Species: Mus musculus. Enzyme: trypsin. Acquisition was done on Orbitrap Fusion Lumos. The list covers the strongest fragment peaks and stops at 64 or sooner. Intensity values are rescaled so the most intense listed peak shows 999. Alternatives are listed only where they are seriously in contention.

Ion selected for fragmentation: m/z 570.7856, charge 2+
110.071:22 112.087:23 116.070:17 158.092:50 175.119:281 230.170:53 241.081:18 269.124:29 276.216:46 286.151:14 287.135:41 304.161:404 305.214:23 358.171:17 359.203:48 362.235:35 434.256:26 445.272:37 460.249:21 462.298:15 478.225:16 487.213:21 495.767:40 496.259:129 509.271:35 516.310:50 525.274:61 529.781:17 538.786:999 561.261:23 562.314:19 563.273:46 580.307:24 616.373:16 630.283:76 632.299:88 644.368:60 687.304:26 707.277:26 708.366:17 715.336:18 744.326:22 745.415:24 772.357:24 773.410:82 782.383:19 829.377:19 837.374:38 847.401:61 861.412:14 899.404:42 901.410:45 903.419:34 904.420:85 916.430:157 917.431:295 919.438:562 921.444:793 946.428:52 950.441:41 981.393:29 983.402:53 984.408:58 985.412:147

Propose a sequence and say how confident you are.
[TMTpro]-GM[Oxidation]AQEER
ID confidence: 0.99
Next best: none found

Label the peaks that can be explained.
112.087 → Imm-R-17
158.092 → y1-17
175.119 → y1
286.151 → y2-18
287.135 → y2-17
304.161 → y2
305.214 → tag ion
362.235 → b1
445.272 → b2-64
509.271 → b2
516.310 → b3-64
538.786 → precursor-64^2
561.261 → y4
580.307 → b3
632.299 → y5
644.368 → b4-64
708.366 → b4
715.336 → y6-64
773.410 → b5-64

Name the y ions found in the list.
y1, y2, y4 and y5.